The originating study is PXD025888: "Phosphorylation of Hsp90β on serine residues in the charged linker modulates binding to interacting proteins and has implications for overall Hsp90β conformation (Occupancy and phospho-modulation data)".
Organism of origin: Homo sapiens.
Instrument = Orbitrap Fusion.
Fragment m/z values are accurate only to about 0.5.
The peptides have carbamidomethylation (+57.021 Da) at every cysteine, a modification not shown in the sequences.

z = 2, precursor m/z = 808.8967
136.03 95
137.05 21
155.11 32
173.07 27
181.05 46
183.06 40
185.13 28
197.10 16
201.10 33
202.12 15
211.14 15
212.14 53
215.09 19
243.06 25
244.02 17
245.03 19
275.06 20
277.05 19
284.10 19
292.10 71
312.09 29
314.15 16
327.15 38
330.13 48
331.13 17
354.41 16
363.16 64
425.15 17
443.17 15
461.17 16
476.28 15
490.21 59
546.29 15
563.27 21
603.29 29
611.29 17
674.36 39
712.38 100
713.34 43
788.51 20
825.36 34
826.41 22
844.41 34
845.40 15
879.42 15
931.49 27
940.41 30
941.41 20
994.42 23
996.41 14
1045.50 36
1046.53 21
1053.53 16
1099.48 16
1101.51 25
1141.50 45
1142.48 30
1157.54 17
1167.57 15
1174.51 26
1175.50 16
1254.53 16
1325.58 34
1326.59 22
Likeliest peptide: EAELENSGLALYDGK[Label:13C(6)15N(2)], confident
Modifications: a heavy SILAC label on K15
Formula: C63[13C]6H109N15[15N]2O27
Matched intensity: 41%
Source protein: Zinc finger CCHC domain-containing protein 8 (ZCCHC8, Q6NZY4)
Residues: 325-339
Fragment assignments:
- 136.03: immonium Y
- 155.11: y1
- 173.07: a2
- 183.06: b2-H2O
- 201.10: b2
- 212.14: y2
- 312.09: b3-H2O
- 327.15: y3
- 330.13: b3
- 425.15: b4-H2O
- 443.17: b4
- 490.21: y4
- 603.29: y5
- 674.36: y6
- 844.41: y8
- 845.40: y8 13C
- 931.49: y9
- 996.41: b10-H2O
- 1045.50: y10
- 1046.53: y10 13C
- 1157.54: y11-NH3
- 1174.51: y11
- 1175.50: y11 13C